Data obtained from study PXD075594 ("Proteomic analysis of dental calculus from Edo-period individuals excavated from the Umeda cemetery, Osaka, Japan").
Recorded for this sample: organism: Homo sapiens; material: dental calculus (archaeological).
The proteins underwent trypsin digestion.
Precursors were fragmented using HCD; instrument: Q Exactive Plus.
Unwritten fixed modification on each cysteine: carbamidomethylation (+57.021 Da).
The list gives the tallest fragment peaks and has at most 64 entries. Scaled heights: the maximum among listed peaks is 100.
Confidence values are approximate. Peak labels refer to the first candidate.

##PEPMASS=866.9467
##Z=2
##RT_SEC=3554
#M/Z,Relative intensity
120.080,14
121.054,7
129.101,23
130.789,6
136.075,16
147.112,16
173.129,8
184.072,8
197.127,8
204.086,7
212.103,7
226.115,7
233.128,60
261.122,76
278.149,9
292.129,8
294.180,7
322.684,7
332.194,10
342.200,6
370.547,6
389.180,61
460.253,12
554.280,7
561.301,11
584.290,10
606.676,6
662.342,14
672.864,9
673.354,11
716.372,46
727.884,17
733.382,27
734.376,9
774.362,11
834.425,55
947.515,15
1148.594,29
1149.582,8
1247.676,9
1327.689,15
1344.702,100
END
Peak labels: 147.112: y1; 332.194: y3; 460.253: y4; 561.301: y5; 662.342: y6; 733.382: y7; 834.425: y8; 947.515: y9; 1148.594: y11; 1247.676: y12; 1344.702: y13; 672.864: y13^2; 261.122: b2; 389.180: b3; 129.101: y1-H2O; 1327.689: y13-NH3; 727.884: y14-H2O^2; 233.128: a2; 197.127: internal PV; 292.129: internal YQ; 136.075: Imm-Y
Best hit: PYQPVSNLTATTQGQK 99%
Mods: none; Precursor error: -0.2 ppm; Explained intensity: 74%; Backbone bonds with an ion: 12 of 15; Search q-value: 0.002; Termini: one end was not made by the enzyme